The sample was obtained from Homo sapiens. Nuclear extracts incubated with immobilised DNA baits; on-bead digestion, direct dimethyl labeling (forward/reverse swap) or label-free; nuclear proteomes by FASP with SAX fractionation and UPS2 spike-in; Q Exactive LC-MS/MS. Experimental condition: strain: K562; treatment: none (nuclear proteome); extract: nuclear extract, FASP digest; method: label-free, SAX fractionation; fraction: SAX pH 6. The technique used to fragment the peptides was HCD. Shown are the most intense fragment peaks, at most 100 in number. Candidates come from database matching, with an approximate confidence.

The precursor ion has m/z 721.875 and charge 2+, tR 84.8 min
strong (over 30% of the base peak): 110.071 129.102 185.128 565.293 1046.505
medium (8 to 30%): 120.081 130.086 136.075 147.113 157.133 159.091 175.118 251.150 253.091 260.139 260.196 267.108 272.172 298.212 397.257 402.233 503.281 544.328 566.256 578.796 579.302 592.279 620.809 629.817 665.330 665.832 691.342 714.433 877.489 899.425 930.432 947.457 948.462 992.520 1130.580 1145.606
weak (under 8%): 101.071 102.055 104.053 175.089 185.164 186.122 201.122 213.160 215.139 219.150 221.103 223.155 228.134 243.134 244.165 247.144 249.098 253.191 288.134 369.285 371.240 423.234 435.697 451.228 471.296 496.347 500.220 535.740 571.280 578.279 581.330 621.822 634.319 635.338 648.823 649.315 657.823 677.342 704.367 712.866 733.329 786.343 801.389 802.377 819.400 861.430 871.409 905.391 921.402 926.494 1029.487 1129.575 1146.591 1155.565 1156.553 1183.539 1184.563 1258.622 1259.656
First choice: LAEHDYGLFHLK (prob. 99%)
Calculated mass: 1441.7354 Da; Protein: Protein virilizer homolog (VIRMA, Q69YN4); Protein's organism: Homo sapiens; Observed mass: 1441.735 Da; Stretches of unproven order: none
Peak assignments: 102.055 -> immonium E; 110.071 -> immonium H; 120.081 -> immonium F; 129.102 -> y1-H2O; 130.086 -> y1-NH3; 136.075 -> immonium Y; 147.113 -> y1; 157.133 -> a2; 185.128 -> b2; 223.155 -> int(HL-CO); 249.098 -> int(EH-H2O); 251.150 -> int(HL); 253.091 -> int(HD); 260.196 -> y2; 267.108 -> int(EH); 397.257 -> y3; 423.234 -> a4; 451.228 -> b4; 544.328 -> y4; 565.293 -> y9^2; 566.256 -> b5; 592.279 -> b10^2; 620.809 -> y10-H2O^2; 629.817 -> y10^2; 648.823 -> b11^2; 665.330 -> y11^2; 665.832 -> y11^2 isotope; 712.866 -> p-H2O^2; 714.433 -> y6; 786.343 -> b7; 877.489 -> y7; 899.425 -> b8; 992.520 -> y8; 1046.505 -> b9; 1129.575 -> y9; 1130.580 -> y9 isotope; 1183.539 -> b10; 1258.622 -> y10